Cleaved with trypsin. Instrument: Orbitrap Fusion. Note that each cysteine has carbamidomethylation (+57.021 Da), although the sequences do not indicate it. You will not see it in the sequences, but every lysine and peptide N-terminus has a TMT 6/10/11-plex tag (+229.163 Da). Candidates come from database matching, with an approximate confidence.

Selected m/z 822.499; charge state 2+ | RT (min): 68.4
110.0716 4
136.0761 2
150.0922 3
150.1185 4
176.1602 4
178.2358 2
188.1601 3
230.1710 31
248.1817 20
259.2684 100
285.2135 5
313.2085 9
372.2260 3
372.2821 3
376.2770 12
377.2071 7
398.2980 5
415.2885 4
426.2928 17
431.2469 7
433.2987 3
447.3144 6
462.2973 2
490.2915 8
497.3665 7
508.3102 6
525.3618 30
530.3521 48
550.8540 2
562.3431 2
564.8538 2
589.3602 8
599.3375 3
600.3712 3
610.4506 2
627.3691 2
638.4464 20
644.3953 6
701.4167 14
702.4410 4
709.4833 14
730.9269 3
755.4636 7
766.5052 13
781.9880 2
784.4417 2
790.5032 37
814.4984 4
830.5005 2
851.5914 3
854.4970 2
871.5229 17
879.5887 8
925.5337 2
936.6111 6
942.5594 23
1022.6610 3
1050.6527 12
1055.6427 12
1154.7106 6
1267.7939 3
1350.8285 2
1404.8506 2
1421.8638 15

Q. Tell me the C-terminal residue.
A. K, lysine.

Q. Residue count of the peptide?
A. The peptide has 12 residues.

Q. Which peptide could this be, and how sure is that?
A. M[Oxidation]LVIAGLGNPGK
Confidence: 0.99
Next best: n/a

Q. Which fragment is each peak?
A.
376.2770 → y1
433.2987 → y2
530.3521 → y3
644.3953 → y4
701.4167 → y5
814.4984 → y6
871.5229 → y7
942.5594 → y8
1055.6427 → y9
1154.7106 → y10
1267.7939 → y11
377.2071 → b1
490.2915 → b2
589.3602 → b3
702.4410 → b4
830.5005 → b6
415.2885 → y2-H2O
627.3691 → y4-NH3
854.4970 → y7-NH3
925.5337 → y8-NH3
426.2928 → b2-CH4SO
525.3618 → b3-CH4SO
638.4464 → b4-CH4SO
709.4833 → b5-CH4SO
766.5052 → b6-CH4SO
879.5887 → b7-CH4SO
936.6111 → b8-CH4SO
1050.6527 → b9-CH4SO
462.2973 → a2
790.5032 → parent-CH4SO²⁺
230.1710 → tag ion

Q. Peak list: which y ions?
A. y1, y2, y3, y4, y5, y6, y7, y8, y9, y10 and y11.

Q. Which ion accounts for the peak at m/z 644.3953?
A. m/z 644.3953: y4, the last 4 residues (NPGK), charge 1+.

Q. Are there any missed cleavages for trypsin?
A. Missed sites: 0.